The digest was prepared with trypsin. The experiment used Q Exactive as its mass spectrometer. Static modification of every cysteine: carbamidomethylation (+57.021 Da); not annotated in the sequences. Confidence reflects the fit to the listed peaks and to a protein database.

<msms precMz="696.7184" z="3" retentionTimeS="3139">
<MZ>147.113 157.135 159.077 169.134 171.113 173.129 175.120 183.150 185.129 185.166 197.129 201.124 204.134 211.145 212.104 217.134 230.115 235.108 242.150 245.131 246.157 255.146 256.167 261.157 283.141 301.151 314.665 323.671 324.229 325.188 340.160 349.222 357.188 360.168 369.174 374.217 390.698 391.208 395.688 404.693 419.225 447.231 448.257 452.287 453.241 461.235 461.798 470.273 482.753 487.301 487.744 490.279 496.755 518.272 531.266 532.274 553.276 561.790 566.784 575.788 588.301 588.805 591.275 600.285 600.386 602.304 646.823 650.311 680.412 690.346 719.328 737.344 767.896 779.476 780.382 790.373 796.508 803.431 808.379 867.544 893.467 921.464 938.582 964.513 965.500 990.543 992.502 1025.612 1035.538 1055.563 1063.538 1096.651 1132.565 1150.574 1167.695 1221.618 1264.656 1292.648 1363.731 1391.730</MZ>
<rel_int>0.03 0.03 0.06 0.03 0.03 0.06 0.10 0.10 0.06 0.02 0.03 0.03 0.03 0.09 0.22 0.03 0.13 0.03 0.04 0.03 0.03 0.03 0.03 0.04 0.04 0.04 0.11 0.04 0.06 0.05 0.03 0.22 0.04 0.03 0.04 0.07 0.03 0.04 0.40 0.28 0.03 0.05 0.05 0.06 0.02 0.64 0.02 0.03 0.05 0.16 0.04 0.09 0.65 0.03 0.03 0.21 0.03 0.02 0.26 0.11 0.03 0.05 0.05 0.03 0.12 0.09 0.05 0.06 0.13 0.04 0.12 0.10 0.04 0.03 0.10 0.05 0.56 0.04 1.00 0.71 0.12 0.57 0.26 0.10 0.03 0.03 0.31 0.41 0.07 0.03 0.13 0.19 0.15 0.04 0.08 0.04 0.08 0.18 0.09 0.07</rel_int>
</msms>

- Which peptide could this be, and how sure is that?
  RYAVCSALAASAAVPLLQAR, probability 99%

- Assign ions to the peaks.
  {"157.135": "int. AL-CO", "159.077": "int. SA", "169.134": "int. VP-CO", "171.113": "int. AV", "175.120": "y1", "183.150": "int. PL-CO", "185.129": "int. AL", "197.129": "int. VP", "211.145": "int. PL", "212.104": "int. AAS-H2O", "230.115": "int. AAS", "235.108": "int. YA", "242.150": "int. LQ", "246.157": "y2", "256.167": "int. ALA", "301.151": "int. AASA", "324.229": "int. PLL", "349.222": "y6++", "357.188": "y3-NH3", "360.168": "b6-H2O++", "369.174": "b6++", "374.217": "y3", "391.208": "b3", "395.688": "b7-H2O++", "404.693": "b7++", "452.287": "int. PLLQ", "461.235": "b8++", "470.273": "y4-NH3", "487.301": "y4", "487.744": "b9-H2O++", "490.279": "b4", "496.755": "b9++", "532.274": "b10++", "566.784": "b11-H2O++", "575.788": "b11++", "600.386": "y5", "602.304": "b12-H2O++", "646.823": "b13++", "650.311": "b5", "680.412": "y6-NH3", "719.328": "b6-H2O", "737.344": "b6", "779.476": "y7-NH3", "780.382": "a7", "790.373": "b7-H2O", "796.508": "y7", "808.379": "b7", "867.544": "y8", "893.467": "a8", "921.464": "b8", "938.582": "y9", "964.513": "a9", "992.502": "b9", "1025.612": "y10", "1035.538": "a10", "1063.538": "b10", "1096.651": "y11", "1132.565": "b11-H2O", "1150.574": "b11", "1167.695": "y12", "1221.618": "b12", "1264.656": "a13", "1292.648": "b13"}

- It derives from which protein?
  Large ribosomal subunit protein uL4 C-terminal domain-containing protein (MDCFG202_LOCUS206396, A0A9N8NJJ1, Gibberella zeae), residues 1202 to 1221 (not unique: other genes encoding it, 1).

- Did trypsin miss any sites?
  Total missed: 1 (after R1).

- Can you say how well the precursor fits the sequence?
  The deviation from the calculated m/z of 696.7176 is +1.1 ppm.

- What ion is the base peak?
  The ion b7 accounts for m/z 808.379: the first 7 residues (RYAVCSA), charge 1+.